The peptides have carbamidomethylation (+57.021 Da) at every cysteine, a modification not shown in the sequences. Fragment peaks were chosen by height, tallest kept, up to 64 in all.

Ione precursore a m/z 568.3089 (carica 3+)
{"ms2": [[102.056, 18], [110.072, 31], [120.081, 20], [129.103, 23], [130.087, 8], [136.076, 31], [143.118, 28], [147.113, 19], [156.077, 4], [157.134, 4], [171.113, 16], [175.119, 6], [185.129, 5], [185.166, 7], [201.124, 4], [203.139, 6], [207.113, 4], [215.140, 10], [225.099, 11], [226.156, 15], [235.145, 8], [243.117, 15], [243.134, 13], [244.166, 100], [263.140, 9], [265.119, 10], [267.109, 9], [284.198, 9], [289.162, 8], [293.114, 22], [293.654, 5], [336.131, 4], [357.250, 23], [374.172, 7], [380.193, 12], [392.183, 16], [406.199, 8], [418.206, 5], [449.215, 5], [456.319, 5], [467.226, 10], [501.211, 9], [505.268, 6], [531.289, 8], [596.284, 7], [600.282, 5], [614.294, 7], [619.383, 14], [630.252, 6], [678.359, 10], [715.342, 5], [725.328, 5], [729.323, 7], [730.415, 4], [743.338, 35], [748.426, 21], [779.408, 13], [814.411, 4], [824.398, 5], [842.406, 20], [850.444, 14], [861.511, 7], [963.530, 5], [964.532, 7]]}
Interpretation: IEHSFEVIEYVLPK
Match probability: 0.99
Calculated monoisotopic mass: 1701.8978 Da
Precursor mass error: +4.2 ppm
Explained intensity: 74%
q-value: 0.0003
Taxon: Equus caballus
Measured neutral mass: 1701.905 Da
Peak identities:
147.113  y1
244.166  y2
357.250  y3
456.319  y4
619.383  y5
748.426  y6
861.511  y7
243.134  b2
380.193  b3
467.226  b4
614.294  b5
743.338  b6
842.406  b7
129.103  y1-H2O
130.087  y1-NH3
226.156  y2-H2O
730.415  y6-H2O
449.215  b4-H2O
596.284  b5-H2O
725.328  b6-H2O
824.398  b7-H2O
215.140  a2
715.342  a6
814.411  a7
225.099  int(HS)
235.145  int(YV-CO)
263.140  int(YV)
265.119  int(EY-CO)
267.109  int(EH)
293.114  int(EY)
374.172  int(EYV-H2O)
392.183  int(EYV)
406.199  int(IEY)
501.211  int(EHSF)
505.268  int(VIEY)
102.056  immonium E
110.072  immonium H
120.081  immonium F
136.076  immonium Y

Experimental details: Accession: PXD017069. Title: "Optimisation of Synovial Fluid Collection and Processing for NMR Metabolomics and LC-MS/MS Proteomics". The sample analysed here came from Equus caballus. Recorded for this sample: material: synovial fluid; digestion: Lys-C then trypsin. Digestion protease: trypsin. MS/MS acquired on Q Exactive.